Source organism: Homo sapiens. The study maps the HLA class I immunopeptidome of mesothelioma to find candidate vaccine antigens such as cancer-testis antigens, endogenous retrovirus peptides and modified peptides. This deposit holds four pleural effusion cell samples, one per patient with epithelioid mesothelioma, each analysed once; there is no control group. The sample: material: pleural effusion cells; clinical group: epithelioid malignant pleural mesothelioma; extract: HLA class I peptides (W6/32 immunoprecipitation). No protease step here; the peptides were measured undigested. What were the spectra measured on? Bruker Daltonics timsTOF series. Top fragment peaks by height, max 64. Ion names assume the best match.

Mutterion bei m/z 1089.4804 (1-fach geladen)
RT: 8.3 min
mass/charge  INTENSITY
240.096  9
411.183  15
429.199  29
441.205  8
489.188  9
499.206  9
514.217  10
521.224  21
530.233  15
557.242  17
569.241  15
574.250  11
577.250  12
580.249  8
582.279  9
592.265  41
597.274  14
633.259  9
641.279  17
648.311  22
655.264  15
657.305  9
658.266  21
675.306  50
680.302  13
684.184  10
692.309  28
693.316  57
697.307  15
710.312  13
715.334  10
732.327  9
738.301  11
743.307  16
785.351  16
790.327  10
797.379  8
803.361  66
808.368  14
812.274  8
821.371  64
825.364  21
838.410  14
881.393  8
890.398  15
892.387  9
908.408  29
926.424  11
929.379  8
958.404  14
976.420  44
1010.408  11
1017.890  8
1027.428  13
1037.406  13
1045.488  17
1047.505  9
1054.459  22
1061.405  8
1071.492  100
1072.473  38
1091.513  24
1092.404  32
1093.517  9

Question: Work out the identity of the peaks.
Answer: internal-TQQA (429.199), b4 (521.224), y5 (569.241), b5-H2O (574.250), b5 (592.265), b6-H2O (675.306), y6-NH3 (680.302), b6 (693.316), y6 (697.307), b7-H2O (803.361), b7 (821.371), y7 (825.364), b8-H2O (890.398), b8 (908.408), y8 (926.424), prec-H2O (1071.492), prec-NH3 (1072.473)

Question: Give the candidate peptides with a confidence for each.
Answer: YTQQATQSY (confidence 99%)

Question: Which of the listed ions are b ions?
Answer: b4, b5, b6, b7 and b8.